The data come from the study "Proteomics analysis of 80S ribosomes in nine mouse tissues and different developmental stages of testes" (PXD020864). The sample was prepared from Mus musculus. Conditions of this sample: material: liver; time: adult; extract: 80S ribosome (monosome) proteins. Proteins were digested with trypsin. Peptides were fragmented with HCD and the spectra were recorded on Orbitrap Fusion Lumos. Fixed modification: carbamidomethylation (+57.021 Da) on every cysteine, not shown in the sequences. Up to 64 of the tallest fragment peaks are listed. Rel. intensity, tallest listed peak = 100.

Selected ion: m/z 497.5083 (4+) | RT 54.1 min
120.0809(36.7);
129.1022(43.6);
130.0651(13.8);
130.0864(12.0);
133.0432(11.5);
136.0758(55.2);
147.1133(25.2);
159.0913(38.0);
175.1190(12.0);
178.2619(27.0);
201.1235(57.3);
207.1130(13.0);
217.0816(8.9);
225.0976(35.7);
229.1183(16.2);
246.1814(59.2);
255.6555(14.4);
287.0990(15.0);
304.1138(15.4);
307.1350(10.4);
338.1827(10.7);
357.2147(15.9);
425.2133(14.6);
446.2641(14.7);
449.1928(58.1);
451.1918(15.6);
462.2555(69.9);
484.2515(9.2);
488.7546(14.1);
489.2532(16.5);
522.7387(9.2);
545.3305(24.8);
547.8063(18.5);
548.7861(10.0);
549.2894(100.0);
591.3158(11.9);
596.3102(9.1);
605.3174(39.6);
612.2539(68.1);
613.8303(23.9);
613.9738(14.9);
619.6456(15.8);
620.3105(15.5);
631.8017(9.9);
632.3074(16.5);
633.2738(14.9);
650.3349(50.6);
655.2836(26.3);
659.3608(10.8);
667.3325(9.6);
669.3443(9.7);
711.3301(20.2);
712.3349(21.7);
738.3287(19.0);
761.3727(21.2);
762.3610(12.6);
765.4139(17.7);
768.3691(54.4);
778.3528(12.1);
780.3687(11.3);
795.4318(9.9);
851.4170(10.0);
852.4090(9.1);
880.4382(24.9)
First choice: LSHSIEKLWDQTSSEVK (99%)
Formula: C87H139N23O30; Calculated mass: 1986.0058 Da; Cleavages seen: 12 of 16; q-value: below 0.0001; From protein: Retinol dehydrogenase 7 (Rdh7, O88451); Protein positions: 218-234; Species: Mus musculus; Observed mass: 1986.004 Da; Residues whose order the peaks leave open: L1-S2, I5-E6, L8-W9, S14-E15
Annotation: 129.1022: y1-H2O | 130.0864: y1-NH3 | 147.1133: y1 | 159.0913: imm. W | 201.1235: b2 | 246.1814: y2 | 304.1138: SSE internal | 338.1827: b3 | 357.2147: y3-H2O | 425.2133: b4 | 462.2555: y4 | 547.8063: b9²⁺ | 549.2894: y5 | 596.3102: y15³⁺ | 605.3174: b10²⁺ | 650.3349: y6 | 667.3325: b6 | 669.3443: b11²⁺ | 761.3727: y7-NH3 | 795.4318: b7